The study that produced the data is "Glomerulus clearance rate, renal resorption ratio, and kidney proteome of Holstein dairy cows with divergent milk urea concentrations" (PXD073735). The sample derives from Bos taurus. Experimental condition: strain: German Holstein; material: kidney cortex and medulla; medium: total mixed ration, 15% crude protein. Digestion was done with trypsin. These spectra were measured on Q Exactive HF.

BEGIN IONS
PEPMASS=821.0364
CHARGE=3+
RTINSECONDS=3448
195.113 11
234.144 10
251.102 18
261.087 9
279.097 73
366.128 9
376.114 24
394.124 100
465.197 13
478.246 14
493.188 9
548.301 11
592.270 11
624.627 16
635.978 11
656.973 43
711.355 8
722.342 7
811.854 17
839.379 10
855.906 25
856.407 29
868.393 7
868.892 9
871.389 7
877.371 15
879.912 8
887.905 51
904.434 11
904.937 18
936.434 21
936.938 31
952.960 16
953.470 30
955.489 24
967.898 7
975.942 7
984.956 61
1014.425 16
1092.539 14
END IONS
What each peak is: 195.11: internal PP; 234.14: y2; 251.10: a2; 261.09: b2-H2O; 279.10: b2; 366.13: a3; 376.11: b3-H2O; 394.12: b3; 465.20: a4; 478.25: y8++; 493.19: b4; 548.30: y5; 711.36: y6; 839.38: y14++; 855.91: y15-CH4SO++; 856.41: y15-CH4SO++ 13C; 887.91: y15++; 904.43: y16-CH4SO++; 904.94: y16-CH4SO++ 13C; 936.43: y16++; 936.94: y16++ 13C; 952.96: y17-CH4SO++; 953.47: y17-CH4SO++ 13C; 955.49: y8; 975.94: y17-H2O++; 984.96: y17++; 1092.54: y9
Match: [+27.9949]-SYDVPPPPM[+15.9949]EPDHPFYSNISK (medium); alternatively S[+27.9949]YDVPPPPM[+15.9949]EPDHPFYSNISK (very low)